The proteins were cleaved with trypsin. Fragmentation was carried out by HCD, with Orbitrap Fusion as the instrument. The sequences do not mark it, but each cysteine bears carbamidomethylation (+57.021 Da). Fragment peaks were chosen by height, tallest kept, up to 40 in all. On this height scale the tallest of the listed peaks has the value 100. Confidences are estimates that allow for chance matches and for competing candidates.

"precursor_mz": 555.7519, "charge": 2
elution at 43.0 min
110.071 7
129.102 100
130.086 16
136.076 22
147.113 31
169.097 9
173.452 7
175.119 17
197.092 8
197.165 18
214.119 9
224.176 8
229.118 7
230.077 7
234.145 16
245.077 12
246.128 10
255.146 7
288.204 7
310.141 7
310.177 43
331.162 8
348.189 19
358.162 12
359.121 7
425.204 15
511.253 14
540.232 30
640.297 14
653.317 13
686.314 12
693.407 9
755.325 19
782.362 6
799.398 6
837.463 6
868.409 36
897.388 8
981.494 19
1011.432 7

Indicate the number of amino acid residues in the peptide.
9 amino acid residues.

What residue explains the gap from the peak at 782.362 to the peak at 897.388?
Observed difference: 115.026. Matching residue: aspartate (D). Residue mass: 115.027.

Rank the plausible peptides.
VNDEIN[+0.9840]DYK, probability 99%

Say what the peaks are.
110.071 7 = ?
129.102 100 = y1-18
130.086 16 = y1-17
136.076 22 = immonium Y
147.113 31 = y1
169.097 9 = ?
173.452 7 = ?
175.119 17 = ?
197.092 8 = b2-17
197.165 18 = ?
214.119 9 = b2
224.176 8 = ?
229.118 7 = ?
230.077 7 = ?
234.145 16 = ?
245.077 12 = ?
246.128 10 = ?
255.146 7 = ?
288.204 7 = ?
310.141 7 = ?
310.177 43 = y2
331.162 8 = ?
348.189 19 = ?
358.162 12 = internal-DEI
359.121 7 = internal-NDE
425.204 15 = y3
511.253 14 = ?
540.232 30 = y4
640.297 14 = ?
653.317 13 = y5
686.314 12 = ?
693.407 9 = ?
755.325 19 = ?
782.362 6 = y6
799.398 6 = ?
837.463 6 = ?
868.409 36 = ?
897.388 8 = y7
981.494 19 = ?
1011.432 7 = y8

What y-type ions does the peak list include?
y1, y2, y3, y4, y5, y6, y7 and y8.

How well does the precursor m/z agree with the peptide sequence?
Calculation gives m/z 555.7511, hence an error of +1.4 ppm.